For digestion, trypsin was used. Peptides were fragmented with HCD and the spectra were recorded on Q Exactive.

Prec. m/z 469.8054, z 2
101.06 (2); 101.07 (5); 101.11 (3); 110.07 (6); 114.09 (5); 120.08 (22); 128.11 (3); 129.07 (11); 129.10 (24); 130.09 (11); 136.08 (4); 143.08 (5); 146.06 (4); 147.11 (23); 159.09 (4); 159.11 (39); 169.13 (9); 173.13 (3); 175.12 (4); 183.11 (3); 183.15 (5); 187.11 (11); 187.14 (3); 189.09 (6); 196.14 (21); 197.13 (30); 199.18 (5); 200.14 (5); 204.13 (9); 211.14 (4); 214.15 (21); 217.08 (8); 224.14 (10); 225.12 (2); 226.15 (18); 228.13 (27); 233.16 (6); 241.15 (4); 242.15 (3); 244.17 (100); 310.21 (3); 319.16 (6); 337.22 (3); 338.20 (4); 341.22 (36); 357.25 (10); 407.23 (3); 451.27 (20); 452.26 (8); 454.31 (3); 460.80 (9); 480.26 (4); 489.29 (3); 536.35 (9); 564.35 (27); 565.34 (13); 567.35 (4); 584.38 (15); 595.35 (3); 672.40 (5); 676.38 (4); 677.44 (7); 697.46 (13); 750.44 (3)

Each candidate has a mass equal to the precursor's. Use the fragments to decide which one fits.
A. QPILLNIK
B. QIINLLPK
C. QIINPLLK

Option B: QIINLLPK.

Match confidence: confident
Peak labels:
mz,ion
101.07,a1
101.11,K immonium
129.10,y1-H2O
130.09,y1-NH3
147.11,y1
183.15,internal LP-CO
200.14,internal IN-CO
211.14,internal LP
214.15,a2
224.14,b2-H2O
225.12,b2-NH3
226.15,y2-H2O
228.13,internal IN
242.15,b2
244.17,y2
337.22,b3-H2O
338.20,b3-NH3
341.22,internal IIN
357.25,y3
451.27,b4-H2O
460.80,prec-H2O++
564.35,b5-H2O
567.35,y5-NH3
584.38,y5
697.46,y6